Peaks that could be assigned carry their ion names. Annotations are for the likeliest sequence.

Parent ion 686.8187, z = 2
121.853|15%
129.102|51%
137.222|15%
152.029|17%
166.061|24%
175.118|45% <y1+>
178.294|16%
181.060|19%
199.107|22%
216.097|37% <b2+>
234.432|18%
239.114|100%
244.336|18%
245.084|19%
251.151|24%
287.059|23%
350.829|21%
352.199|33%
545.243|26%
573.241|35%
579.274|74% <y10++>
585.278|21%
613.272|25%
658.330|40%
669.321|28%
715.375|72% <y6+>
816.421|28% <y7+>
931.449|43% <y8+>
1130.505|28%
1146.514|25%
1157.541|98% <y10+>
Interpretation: SQPEDTPENTVR
P(correct): 90%
Calculated monoisotopic mass: 1371.6266 Da | Share of listed intensity explained: 37% | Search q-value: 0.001 | Protein: Sickle tail protein homolog (KIAA1217, Q5T5P2) | Observed mass: 1371.623 Da

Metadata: The sample material stems from Homo sapiens. Label-free quantitative proteomics of organelle (mitochondria)-enriched fractions of retinal pigment epithelium from human donor eyes, comparing donors without AMD (Minnesota Grading System stage 1) with donors with early AMD (stage 2). The aim is to find dysregulation of the RPE mitochondrial proteome during the transition from healthy aging to early AMD. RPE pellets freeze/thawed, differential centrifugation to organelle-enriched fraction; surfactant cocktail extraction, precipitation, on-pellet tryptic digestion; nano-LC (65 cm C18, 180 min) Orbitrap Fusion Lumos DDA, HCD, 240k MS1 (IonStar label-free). The sample: material: retinal pigment epithelium, organelle-enriched fraction; clinical group: early AMD (Minnesota Grading System stage 2). Proteolysis was carried out with trypsin. MS used: Orbitrap Fusion Lumos.